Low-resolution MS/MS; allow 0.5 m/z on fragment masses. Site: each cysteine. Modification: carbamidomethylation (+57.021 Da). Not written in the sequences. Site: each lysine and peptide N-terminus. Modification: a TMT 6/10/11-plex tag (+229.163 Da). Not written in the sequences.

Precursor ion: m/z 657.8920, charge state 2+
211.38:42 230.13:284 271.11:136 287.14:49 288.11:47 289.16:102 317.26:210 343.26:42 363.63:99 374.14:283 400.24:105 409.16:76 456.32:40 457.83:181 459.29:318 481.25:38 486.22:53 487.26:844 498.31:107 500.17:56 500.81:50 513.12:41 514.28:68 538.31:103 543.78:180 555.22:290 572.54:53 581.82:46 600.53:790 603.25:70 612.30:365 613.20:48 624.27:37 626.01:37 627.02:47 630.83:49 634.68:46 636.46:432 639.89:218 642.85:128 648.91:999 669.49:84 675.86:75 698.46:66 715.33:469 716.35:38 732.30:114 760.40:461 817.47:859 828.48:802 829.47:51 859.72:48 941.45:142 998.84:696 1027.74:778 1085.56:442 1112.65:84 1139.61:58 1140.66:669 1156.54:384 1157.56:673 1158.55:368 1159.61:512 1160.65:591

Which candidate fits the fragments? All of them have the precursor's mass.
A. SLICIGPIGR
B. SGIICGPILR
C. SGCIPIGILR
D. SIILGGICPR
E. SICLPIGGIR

SGIICGPILR, candidate B.

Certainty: 99%
Interpreted peaks:
- precursor-H2O^2+, 648.91
- b6, 817.47
- b3, 487.26
- y7, 828.48
- b4, 600.53
- b8, 1027.74
- y9, 998.84
- b9, 1140.66
- y6, 715.33
- b5, 760.40
- a3, 459.29
- y5, 555.22
- b2, 374.14
- b1, 317.26
- y8, 941.45
- y2-NH3, 271.11
- y4, 498.31
- y5-NH3, 538.31
- a1, 289.16
- a9, 1112.65
- y6-NH3, 698.46
- a4, 572.54
- y7 13C, 829.47
- y6 13C, 716.35
- y4-NH3, 481.25